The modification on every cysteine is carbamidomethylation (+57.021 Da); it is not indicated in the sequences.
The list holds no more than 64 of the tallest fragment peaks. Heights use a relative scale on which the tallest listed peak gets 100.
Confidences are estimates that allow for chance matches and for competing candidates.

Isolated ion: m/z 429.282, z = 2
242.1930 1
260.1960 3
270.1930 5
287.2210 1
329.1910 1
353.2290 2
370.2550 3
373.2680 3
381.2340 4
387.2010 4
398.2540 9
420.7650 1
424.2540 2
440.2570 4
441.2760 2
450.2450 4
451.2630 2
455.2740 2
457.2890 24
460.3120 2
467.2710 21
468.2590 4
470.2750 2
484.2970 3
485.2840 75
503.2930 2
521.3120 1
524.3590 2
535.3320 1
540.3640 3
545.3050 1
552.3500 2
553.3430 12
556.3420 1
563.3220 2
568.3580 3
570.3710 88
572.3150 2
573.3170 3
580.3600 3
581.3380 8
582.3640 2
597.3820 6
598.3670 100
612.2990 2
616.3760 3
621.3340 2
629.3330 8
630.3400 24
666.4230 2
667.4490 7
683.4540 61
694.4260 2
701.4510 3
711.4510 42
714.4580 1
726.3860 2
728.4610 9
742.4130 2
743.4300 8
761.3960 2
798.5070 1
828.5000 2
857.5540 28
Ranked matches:
#1 RLQSLLK [80%]
#2 RLQSIIK [10%]
Measured neutral mass: 856.549 Da
Matched peaks, taking the likeliest candidate: a(2) = 242.1930, y(2) = 260.1960, b(2) = 270.1930, a(3) = 370.2550, b(3) = 398.2540, precursor-17^2 = 420.7650, a(4) = 457.2890, y(4) = 460.3120, b(4)-18 = 467.2710, b(4)-17 = 468.2590, b(4) = 485.2840, a(5) = 570.3710, b(5)-18 = 580.3600, b(5)-17 = 581.3380, b(5) = 598.3670, y(6)-18 = 683.4540, b(6)-17 = 694.4260, y(6) = 701.4510, b(6) = 711.4510, precursor = 857.5540

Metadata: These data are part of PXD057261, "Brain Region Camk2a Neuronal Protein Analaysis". organism=Mus musculus. Experimental condition: extract: BONCAT-labelled protein enrichment (DBCO beads). Proteolysis: trypsin. The spectra were recorded on timsTOF Pro.